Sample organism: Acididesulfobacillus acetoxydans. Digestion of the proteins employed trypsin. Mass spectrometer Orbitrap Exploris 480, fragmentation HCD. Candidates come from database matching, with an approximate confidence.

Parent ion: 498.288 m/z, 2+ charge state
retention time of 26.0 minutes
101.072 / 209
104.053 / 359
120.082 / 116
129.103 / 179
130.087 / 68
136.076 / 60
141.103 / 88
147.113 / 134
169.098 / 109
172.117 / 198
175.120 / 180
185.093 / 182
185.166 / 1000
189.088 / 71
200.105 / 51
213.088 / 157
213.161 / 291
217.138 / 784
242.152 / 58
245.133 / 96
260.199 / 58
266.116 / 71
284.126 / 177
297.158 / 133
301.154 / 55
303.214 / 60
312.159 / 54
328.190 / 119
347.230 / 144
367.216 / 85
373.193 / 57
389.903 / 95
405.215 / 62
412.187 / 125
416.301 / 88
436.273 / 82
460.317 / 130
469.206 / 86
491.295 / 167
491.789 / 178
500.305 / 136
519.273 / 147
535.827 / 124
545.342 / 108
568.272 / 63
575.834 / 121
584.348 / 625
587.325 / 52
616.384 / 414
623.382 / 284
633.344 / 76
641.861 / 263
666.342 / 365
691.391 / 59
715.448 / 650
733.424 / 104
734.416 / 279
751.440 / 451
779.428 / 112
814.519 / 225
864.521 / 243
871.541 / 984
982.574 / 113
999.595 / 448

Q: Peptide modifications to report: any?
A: No, none.

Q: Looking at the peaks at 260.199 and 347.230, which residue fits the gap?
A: The gap equals 87.031 and corresponds to serine (S), which has a residue mass of 87.032.

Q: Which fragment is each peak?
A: 147.113 [y1]; 260.199 [y2]; 347.230 [y3]; 460.317 [y4]; 623.382 [y5]; 751.440 [y6]; 864.521 [y7]; 245.133 [b2]; 373.193 [b3]; 129.103 [y1-H2O]; 130.087 [y1-NH3]; 733.424 [y6-H2O]; 734.416 [y6-NH3]; 367.216 [y6-H2O 2+]; 217.138 [a2]; 405.215 [internal LQY]; 101.072 [imm(Q)]; 104.053 [imm(M)]; 136.076 [imm(Y)]

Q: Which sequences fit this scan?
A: MLQYLSIK
Estimated confidence: firm
Probably co-isolated: LVDPAQGVVAELKR (3+, m/z 498.96): 175.120 [y1]; 213.161 [b2]; 303.214 [y2]; 328.190 [b3]; 416.301 [y3]; 545.342 [y4]; 616.384 [y5]; 715.448 [y6]; 814.519 [y7]; 871.541 [y8]; 999.595 [y9]